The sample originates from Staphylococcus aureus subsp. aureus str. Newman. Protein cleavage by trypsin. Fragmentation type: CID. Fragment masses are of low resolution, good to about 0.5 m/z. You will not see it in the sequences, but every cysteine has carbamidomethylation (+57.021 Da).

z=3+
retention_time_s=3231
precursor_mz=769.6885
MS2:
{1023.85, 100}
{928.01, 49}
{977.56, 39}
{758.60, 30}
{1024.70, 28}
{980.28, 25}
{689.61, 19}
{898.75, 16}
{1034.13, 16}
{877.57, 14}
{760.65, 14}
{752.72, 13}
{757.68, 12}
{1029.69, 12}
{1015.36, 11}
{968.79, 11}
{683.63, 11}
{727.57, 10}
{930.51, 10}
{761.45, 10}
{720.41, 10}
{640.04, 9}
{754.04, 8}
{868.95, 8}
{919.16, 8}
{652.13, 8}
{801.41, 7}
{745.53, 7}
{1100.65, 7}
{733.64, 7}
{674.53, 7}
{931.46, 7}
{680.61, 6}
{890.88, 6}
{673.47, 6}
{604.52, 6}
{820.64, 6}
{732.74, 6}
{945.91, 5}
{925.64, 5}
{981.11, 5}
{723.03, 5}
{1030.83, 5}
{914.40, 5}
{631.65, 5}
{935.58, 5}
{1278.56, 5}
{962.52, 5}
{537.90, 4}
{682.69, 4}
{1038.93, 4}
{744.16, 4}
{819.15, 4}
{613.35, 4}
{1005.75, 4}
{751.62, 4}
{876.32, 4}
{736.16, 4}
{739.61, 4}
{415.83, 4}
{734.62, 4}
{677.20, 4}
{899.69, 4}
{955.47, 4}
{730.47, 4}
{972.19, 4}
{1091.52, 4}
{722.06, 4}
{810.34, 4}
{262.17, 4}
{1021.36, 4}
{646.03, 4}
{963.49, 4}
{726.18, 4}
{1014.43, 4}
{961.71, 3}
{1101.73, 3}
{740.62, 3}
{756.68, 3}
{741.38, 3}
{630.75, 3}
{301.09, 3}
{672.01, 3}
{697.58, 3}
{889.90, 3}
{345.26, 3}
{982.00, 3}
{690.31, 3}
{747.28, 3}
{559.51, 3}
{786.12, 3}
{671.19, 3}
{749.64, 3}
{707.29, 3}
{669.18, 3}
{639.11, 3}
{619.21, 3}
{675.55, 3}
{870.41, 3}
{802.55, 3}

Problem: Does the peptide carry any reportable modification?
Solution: No.

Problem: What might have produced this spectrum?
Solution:
* TCSYCNGAGHVAVEQNTILGR (prob. 0.99)

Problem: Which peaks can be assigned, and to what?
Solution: 1023.85: y19++; 980.28: y18++; 689.61: b13++; 898.75: y17++; 1029.69: y9+ or b19-H2O++; 930.51: y8+; 640.04: b12++; 754.04: b14++; 801.41: y7+; 1100.65: y10+; 931.46: y8+ isotope; 673.47: y6+; 914.40: b8+; 1278.56: b12+; 262.17: b2+; 1101.73: y10+ isotope; 345.26: y3+; 786.12: b6+; 802.55: y7+ isotope

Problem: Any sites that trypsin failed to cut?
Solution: None present.

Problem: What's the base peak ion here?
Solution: The ion y19++ accounts for m/z 1023.85: the last 19 residues (SYCNGAGHVAVEQNTILGR), charge 2+.

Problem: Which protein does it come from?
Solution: Chaperone protein DnaJ (dnaJ, A6QHC2), residues 165 to 185.